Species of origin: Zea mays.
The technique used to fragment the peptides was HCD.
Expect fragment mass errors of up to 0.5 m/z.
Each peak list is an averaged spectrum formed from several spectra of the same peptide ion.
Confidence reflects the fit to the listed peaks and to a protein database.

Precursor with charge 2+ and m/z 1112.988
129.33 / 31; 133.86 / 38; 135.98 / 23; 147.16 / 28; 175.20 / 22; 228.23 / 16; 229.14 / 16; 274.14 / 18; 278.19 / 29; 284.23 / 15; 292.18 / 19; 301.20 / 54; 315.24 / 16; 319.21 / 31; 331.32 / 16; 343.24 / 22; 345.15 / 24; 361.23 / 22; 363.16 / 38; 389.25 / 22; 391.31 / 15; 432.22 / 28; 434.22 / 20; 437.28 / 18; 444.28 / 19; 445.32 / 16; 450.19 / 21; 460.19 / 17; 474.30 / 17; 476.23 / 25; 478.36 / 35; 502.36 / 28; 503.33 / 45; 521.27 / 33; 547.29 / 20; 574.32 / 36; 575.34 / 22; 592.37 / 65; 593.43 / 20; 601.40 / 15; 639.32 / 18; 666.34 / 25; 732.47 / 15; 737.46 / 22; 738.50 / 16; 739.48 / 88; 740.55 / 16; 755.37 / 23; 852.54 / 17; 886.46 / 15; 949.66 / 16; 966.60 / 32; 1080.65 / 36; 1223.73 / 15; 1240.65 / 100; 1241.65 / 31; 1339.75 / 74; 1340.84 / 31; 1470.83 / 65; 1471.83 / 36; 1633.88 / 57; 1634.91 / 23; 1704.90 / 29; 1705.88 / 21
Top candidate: ASC(cam)MAAYMVC(cam)NNIFNSIMK [firm, 99%]
Modified residues: carbamidomethylation on C3 and carbamidomethylation on C10; Molecular formula: C93H149N25O28S5; Order not shown by the fragments: A1-C3
Marked peaks:
  147.16 y1+ +K
  278.19 y2+ +M
  391.31 y3+ +I
  478.36 y4+ +S
  592.37 y5+ +N
  739.48 y6+ +F
  852.54 y7+ +I
  966.60 y8+ +N
  1080.65 y9+ +N
  1240.65 y10+ +C(cam)
  1339.75 y11+ +V
  1470.83 y12+ +M
  1633.88 y13+ +Y
  1704.90 y14+ +A
  319.21 b3+ +ASC(cam)
  450.19 b4+ +M
  521.27 b5+ +A
  755.37 b7+ +AY
  886.46 b8+ +M
  949.66 y8-NH3+
  1223.73 y10-NH3+
  301.20 b3-H2O+
  432.22 b4-H2O+
  503.33 b5-H2O+
  574.32 b6-H2O+
  737.46 b7-H2O+
  593.43 y5+ isotope
  740.55 y6+ isotope
  1241.65 y10+ isotope
  1340.84 y11+ isotope
  1471.83 y12+ isotope
  1634.91 y13+ isotope
  1705.88 y14+ isotope